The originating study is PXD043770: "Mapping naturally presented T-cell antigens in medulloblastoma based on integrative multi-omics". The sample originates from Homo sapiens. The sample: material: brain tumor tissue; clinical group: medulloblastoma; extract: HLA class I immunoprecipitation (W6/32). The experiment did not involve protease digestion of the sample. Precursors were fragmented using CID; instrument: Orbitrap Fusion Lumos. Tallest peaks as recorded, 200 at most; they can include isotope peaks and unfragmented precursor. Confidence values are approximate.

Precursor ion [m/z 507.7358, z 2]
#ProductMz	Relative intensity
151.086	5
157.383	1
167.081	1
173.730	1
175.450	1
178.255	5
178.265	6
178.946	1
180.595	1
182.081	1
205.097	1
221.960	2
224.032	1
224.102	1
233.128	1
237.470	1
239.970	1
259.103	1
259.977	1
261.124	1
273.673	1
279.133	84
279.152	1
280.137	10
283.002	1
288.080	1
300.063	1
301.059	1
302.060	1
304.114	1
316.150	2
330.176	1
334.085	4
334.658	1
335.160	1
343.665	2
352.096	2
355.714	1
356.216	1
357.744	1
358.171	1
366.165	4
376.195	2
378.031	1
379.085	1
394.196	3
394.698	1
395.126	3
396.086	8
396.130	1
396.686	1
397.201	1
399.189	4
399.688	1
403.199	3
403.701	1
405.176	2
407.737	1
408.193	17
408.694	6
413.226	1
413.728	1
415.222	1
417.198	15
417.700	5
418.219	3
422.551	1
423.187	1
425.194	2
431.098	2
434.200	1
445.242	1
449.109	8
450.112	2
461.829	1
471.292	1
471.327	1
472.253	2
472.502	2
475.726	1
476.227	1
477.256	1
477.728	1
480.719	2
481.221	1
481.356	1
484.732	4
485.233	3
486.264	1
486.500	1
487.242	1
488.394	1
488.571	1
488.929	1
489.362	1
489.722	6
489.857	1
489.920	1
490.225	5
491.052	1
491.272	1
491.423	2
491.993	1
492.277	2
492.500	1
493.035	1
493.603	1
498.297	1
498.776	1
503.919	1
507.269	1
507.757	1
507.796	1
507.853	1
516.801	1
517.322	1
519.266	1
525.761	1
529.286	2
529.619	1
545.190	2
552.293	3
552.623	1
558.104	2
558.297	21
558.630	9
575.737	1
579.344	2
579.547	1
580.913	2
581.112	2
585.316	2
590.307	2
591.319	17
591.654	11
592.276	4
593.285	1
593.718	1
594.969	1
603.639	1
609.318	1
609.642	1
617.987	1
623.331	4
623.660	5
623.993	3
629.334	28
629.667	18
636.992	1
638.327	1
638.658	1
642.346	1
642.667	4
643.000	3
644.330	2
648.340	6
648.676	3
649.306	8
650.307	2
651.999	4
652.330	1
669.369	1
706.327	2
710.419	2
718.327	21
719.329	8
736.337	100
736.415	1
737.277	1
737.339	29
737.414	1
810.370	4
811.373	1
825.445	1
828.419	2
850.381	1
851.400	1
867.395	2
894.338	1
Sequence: FGGRSSGSPY
Match confidence: very high, 99%
Other contenders: none in contention
Mass error: +0.4 ppm; Explained intensity: 50%; Bonds covered: 7 of 9; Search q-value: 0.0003; Organism: Homo sapiens; Measured neutral mass: 1013.457 Da; Order not fixed by the main ion series: G3-R4
Labelled peaks: 182.081 (y(1)); 205.097 (b(2)); 261.124 (y(2)-H2O); 279.133 (y(2)); 280.137 (y(2) isotope); 316.150 (b(7)-H2O 2+); 366.165 (y(3)); 396.686 (y(8)-H2O 2+); 405.176 (y(4)-H2O); 408.193 (b(9)-H2O 2+); 408.694 (b(9)-H2O 2+ isotope); 417.198 (b(9) 2+); 417.700 (b(9) 2+ isotope); 418.219 (b(4)); 423.187 (y(4)); 425.194 (y(9)-H2O 2+); 434.200 (y(9) 2+); 487.242 (b(5)-H2O); 649.306 (b(7)); 650.307 (b(7) isotope); 718.327 (b(8)-H2O); 719.329 (b(8)-H2O isotope); 736.337 (b(8)); 737.339 (b(8) isotope); 810.370 (y(8)); 811.373 (y(8) isotope); 867.395 (y(9))
Probably co-isolated: STDPAAPNLK, 2+, precursor 507.27. Ions: 304.114 (b(3)); 471.292 (y(4)); 710.419 (y(7)); 825.445 (y(8))